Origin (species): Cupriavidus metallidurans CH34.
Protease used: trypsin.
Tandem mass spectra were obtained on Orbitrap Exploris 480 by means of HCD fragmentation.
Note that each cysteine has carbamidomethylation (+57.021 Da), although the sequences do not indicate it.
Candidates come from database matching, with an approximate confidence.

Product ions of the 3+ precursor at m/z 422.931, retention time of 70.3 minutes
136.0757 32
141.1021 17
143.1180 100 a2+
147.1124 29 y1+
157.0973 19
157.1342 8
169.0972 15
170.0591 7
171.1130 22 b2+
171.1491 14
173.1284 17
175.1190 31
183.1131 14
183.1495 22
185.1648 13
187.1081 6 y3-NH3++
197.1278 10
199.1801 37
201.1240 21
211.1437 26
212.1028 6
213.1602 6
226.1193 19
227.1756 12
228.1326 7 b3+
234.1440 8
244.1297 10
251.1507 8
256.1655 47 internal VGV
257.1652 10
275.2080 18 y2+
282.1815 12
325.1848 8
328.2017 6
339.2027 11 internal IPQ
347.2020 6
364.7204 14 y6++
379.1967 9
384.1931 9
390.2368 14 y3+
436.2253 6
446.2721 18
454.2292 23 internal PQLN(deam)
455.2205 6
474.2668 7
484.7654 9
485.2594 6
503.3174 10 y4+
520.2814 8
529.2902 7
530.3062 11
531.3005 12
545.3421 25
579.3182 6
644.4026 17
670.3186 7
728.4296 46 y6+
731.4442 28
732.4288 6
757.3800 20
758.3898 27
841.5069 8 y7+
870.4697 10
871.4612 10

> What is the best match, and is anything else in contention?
{"AVGVVIPQLN(deam)KK": "high, 99%"}

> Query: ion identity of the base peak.
The signal at m/z 143.1180 corresponds to a2+, namely the first 2 residues (AV), charge 1+, minus CO.

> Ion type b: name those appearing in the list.
b2 and b3.

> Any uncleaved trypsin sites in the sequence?
1, on the C-terminal side of K11.